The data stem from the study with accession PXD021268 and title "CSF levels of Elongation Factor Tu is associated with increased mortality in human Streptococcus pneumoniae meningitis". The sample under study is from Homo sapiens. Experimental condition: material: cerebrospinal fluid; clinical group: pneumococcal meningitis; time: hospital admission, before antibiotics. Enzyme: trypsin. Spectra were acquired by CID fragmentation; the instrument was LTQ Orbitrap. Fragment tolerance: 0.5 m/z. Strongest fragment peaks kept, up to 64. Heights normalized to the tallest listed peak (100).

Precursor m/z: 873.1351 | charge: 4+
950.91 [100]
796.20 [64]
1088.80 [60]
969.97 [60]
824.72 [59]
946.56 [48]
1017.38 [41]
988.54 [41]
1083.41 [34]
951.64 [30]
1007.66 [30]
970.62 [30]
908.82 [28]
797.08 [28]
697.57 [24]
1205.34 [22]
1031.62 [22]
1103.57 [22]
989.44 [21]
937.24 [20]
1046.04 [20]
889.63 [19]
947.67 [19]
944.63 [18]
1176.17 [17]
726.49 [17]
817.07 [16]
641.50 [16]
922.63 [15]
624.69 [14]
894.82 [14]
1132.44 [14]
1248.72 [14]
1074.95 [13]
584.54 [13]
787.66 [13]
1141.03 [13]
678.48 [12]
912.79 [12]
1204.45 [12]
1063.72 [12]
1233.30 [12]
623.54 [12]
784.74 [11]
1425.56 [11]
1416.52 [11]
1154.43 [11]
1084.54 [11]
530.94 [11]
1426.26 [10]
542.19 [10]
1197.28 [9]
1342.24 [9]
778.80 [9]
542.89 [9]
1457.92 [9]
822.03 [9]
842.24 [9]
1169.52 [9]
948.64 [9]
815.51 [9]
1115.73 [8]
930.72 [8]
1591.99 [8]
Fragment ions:
726.49	y6
889.63	y7
946.56	y8
1083.41	y9
1154.43	y10
796.20	y14²⁺
908.82	y16²⁺
988.54	y17²⁺
1017.38	y18²⁺
1074.95	y19²⁺
1132.44	y20²⁺
822.03	y22³⁺
1425.56	y25²⁺
641.50	b6
1204.45	b22²⁺
950.91	b17²⁺ or y25³⁺
947.67	y8 13C
1084.54	y9 13C
Peptide matches:
#1 [+57.0215]-AVGDKLPEC[+57.0215]EADDGC[+57.0215]PKPPEIAHGYVEHSVR | speculative, 25%
#2 AVGD[+57.0215]KLPEC[+57.0215]EADDGC[+57.0215]PKPPEIAHGYVEHSVR | speculative, 15%
#3 AVGDKLPEC[+57.0215]E[+57.0215]ADDGC[+57.0215]PKPPEIAHGYVEHSVR | speculative, 10%
#4 AVGDK[+57.0215]LPEC[+57.0215]EADDGC[+57.0215]PKPPEIAHGYVEHSVR | speculative, 10%
Positional isomers that this scan does not fully resolve.